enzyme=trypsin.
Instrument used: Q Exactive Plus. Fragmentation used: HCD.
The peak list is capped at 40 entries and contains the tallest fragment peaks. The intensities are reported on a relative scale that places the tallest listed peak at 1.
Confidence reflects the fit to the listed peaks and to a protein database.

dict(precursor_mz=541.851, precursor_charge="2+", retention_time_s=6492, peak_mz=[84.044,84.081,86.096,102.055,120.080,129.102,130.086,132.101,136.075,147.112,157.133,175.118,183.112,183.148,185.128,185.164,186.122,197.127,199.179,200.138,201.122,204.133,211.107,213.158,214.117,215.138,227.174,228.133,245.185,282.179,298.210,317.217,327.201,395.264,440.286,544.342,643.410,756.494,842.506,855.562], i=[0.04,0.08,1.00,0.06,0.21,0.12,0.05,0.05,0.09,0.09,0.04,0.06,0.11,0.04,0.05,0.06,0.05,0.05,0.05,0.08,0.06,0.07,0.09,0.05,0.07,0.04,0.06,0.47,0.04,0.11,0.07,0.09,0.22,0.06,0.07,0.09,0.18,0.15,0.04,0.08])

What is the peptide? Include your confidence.
LNVLVNILGK
Est. probability: 99%

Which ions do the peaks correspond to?
immonium K-NH3: 84.081
immonium L/I: 86.096
y1-H2O: 129.102
y1-NH3: 130.086
y1: 147.112
int(VL-CO): 185.164
y2-H2O: 186.122
int(IL-CO): 199.179
a2: 200.138
y2: 204.133
b2-NH3: 211.107
int(VL): 213.158
int(NV): 214.117
int(IL): 227.174
b2: 228.133
y3: 317.217
b3: 327.201
b4: 440.286
y5: 544.342
y6: 643.410
y7: 756.494
y8: 855.562

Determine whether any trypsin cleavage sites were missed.
Missed sites: 0.

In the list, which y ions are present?
y1, y2, y3, y5, y6, y7 and y8.